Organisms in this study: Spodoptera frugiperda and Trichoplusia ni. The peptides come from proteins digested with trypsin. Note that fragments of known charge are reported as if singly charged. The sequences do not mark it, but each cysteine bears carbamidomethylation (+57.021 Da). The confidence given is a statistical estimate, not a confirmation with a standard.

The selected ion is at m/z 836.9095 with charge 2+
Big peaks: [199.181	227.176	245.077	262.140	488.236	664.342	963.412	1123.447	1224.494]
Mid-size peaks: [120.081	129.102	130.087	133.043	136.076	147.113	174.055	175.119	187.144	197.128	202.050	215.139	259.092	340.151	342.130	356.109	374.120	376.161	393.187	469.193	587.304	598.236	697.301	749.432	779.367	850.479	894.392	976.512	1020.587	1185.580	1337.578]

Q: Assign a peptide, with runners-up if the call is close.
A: [Gln->pyro-Glu]-QIDEEVFNKVPEDK, probability 99%

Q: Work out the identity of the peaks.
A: 147.113 = y(1), 262.140 = y(2), 488.236 = y(4), 587.304 = y(5), 976.512 = y(8), 340.151 = b(3), 469.193 = b(4), 598.236 = b(5), 697.301 = b(6), 1185.580 = b(10), 129.102 = y(1)-18, 130.087 = y(1)-17, 197.128 = a(2), 342.130 = int. PED, 356.109 = int. DEE-18, 374.120 = int. DEE, 120.081 = Imm-F

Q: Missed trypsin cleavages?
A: Missed after K9; count 1.

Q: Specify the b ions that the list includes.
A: b3, b4, b5, b6 and b10.

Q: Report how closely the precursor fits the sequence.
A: Since the calculated m/z is 836.9069, the error works out to +3.1 ppm.

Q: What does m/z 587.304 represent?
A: The peak at m/z 587.304 comes from y(5), that is, the last 5 residues (VPEDK), charge 1+.